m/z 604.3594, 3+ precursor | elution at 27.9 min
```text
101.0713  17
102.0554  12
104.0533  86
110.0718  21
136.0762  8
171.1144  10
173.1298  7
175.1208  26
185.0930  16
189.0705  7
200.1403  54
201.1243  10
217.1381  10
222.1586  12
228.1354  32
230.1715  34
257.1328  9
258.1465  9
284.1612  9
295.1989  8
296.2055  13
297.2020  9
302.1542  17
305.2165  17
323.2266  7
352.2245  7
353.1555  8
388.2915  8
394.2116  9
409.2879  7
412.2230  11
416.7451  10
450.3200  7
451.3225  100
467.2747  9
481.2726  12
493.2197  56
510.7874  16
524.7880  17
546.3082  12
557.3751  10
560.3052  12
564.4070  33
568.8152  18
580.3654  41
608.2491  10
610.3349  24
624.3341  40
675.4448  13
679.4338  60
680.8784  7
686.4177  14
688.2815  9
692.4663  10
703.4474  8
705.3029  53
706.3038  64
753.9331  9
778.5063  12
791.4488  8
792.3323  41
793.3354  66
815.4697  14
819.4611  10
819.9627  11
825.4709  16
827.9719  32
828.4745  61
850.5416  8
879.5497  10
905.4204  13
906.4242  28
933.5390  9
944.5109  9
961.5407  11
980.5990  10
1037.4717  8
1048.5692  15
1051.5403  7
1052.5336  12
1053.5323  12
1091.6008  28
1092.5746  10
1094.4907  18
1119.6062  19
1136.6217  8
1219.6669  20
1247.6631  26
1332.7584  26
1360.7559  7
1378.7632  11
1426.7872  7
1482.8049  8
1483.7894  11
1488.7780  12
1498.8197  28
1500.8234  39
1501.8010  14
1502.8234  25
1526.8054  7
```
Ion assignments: y1 +K[TMTpro] 451.3225; y2 +L 564.4070; y3 +Q 692.4663; y5 +SA 850.5416; b3 +[TMTpro]-RLE 703.4474; b3^2+ 352.2245; b4^2+ +E 416.7451; b5 +E 961.5407; b5^2+ 481.2726; b6 +S 1048.5692; b6^2+ 524.7880; b7 +A 1119.6062; b7^2+ 560.3052; b8 +Q 1247.6631; b8^2+ 624.3341; b9 +L 1360.7559; b9^2+ 680.8784; y7-17 1091.6008; y7-17^2+ 546.3082; y8-18 1219.6669; y8-18^2+ 610.3349; y9-18 1332.7584; b2-17 557.3751; b3-17 686.4177; b4-17 815.4697; b5-17 944.5109; a3 675.4448; a5 933.5390; Q immonium 101.0713; E immonium 102.0554; whole tag 305.2165
Suggested sequence: [TMTpro]-RLEEESAQLK[TMTpro]
Conf.: 99%
Could also be: none
Mods: a TMTpro tag on the N-terminus and a TMTpro tag on K10; Elemental formula: C66[13C]14H137N17[15N]4O25; Error: +6.5 ppm; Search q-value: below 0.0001; Organism: Mus musculus; Order not fixed by the main ion series: R1-E3

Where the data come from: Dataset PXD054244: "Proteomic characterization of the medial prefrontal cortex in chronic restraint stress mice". Material from Mus musculus was analysed. Protein cleavage by trypsin. MS/MS acquired on Orbitrap Fusion Lumos.